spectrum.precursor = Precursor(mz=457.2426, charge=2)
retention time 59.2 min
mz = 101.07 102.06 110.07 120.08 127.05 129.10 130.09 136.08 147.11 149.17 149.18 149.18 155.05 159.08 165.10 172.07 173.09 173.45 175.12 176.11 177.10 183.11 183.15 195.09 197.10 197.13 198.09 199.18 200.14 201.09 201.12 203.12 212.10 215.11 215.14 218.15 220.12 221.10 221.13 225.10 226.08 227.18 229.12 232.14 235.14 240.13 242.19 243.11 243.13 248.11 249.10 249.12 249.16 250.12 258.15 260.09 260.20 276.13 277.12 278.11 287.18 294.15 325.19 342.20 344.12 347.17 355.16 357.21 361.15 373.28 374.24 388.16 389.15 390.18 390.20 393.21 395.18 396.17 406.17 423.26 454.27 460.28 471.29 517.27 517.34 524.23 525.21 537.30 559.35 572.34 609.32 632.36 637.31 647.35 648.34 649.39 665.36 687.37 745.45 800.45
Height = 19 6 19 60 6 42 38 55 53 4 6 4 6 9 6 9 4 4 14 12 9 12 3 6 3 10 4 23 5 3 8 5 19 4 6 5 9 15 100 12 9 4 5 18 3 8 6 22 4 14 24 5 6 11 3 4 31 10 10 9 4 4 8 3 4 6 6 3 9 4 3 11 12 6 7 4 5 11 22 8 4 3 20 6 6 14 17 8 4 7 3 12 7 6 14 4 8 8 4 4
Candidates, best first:
* TFQNYIK: very high, 99%
Modified residues: none; Formula: C43H64N10O12; Mass error: +0.1 ppm; Explained intensity: 42%; Bond coverage: 5 of 6; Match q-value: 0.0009; Protein: Uncharacterized protein (HMPREF0397_1480, D5RE45); Location: 197-203; Species: Fusobacterium nucleatum; Observed mass: 912.471 Da
Peak labels:
y1 147.11
y2 260.20
y3 423.26
y4 537.30
y5 665.36
b2 249.12
y1-H2O 129.10
y1-NH3 130.09
y2-H2O 242.19
y5-NH3 648.34
a2 221.13
FQN internal 390.18
QNY internal 406.17
imm(Q) 101.07
imm(F) 120.08
imm(Y) 136.08
Likely interfering peptide: ILDTPNLK (2+, m/z 457.27): b2 227.18, b3 342.20, y3 374.24, y4 471.29, y5 572.34, y6 687.37, y7 800.45

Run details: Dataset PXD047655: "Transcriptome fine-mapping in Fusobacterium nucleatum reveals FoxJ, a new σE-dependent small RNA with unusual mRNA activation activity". Sampled organism(s): Fusobacterium nucleatum subsp. nucleatum ATCC 23726. Conditions of this sample: strain: ATCC 23726; material: cells; genome: NZ_CP028109.1. Digestion of the proteins employed trypsin. Instrument: Orbitrap Fusion (fragmentation by HCD).